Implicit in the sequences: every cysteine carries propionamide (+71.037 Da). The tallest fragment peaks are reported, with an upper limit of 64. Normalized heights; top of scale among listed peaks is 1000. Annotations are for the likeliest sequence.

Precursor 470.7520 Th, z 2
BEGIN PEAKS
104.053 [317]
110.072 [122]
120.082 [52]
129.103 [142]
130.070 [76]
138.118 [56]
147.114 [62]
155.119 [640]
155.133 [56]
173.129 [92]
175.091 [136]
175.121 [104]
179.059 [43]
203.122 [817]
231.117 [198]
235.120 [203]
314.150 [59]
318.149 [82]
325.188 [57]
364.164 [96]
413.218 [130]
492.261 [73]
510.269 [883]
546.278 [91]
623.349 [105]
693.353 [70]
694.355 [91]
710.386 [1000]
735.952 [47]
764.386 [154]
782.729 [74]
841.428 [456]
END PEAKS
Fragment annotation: 147.114: y1; 413.218: y3; 510.269: y4; 623.349: y5; 710.386: y6; 841.428: y7; 231.117: b2; 318.149: b3; 129.103: y1-H2O; 492.261: y4-H2O; 693.353: y6-NH3; 203.122: a2; 235.120: internal PH; 364.164: internal PHE; 104.053: M immonium; 110.072: H immonium
Candidates, best first: {"VMSLPHEK": "high, 99%"}
PTMs: none; Calculated monoisotopic mass: 939.4848 Da; Share of listed intensity explained: 72%; Cleavages seen: 6 of 7; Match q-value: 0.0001; Protein match: Cobalt-precorrin 5A acetaldehyde-lyase (SAMN02745219_00951, A0A1M6DK56); Residues: 209-216; Measured neutral mass: 939.489 Da; Order taken from the database: H6-E7

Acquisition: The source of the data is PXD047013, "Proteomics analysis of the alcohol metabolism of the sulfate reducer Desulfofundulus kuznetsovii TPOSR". organism=Desulfofundulus sp. TPOSR. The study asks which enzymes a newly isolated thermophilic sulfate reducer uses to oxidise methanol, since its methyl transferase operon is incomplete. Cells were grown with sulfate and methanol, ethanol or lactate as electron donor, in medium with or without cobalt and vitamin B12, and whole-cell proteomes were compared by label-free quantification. Sample conditions: strain: TPOSR (DSM 110707); genome: GCF_011393055.1; material: cells; treatment: lactate (20 mM) as electron donor; time: mid-exponential phase. Proteolysis: trypsin. These are HCD spectra acquired on Orbitrap Exploris 480.